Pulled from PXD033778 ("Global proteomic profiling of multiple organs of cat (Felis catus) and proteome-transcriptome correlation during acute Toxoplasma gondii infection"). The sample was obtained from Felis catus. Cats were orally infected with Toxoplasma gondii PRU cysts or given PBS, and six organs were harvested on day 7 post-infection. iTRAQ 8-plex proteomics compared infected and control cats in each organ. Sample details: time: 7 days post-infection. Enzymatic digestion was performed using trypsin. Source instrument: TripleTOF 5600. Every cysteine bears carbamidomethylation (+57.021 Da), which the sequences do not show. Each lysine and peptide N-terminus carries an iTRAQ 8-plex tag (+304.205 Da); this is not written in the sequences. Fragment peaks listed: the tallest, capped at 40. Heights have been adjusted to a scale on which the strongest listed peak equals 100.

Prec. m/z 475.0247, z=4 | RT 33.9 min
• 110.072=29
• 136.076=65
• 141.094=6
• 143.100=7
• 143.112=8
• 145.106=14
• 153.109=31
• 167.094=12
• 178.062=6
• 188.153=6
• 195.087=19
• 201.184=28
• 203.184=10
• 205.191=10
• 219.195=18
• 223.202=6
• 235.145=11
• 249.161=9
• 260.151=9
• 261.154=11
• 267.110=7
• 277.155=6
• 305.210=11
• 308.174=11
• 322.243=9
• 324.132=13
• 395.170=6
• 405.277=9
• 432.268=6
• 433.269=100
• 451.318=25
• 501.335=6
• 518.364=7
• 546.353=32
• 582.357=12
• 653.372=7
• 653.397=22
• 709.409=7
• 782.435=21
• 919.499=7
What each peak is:
451.32: y1
582.36: y2
653.40: y3
782.44: y4
919.50: y5
433.27: b1
546.35: b2
709.41: b3
405.28: a1
518.36: a2
167.09: int. GH-CO
195.09: int. GH
249.16: int. LY-CO
267.11: int. HE
277.16: int. LY
110.07: imm. H
136.08: imm. Y
305.21: intact tag
Candidates:
  QLYVLGHEAMK, 99%
Modified residues: only the fixed ones
Molecular formula: C72[13C]14H141N21[15N]2O22S
Calculated monoisotopic mass: 1896.0753 Da
Matched intensity: 63%
Backbone bonds with an ion: 8 of 10
Species: Felis catus
Neutral mass: 1896.070 Da
Order taken from the database: V4-G6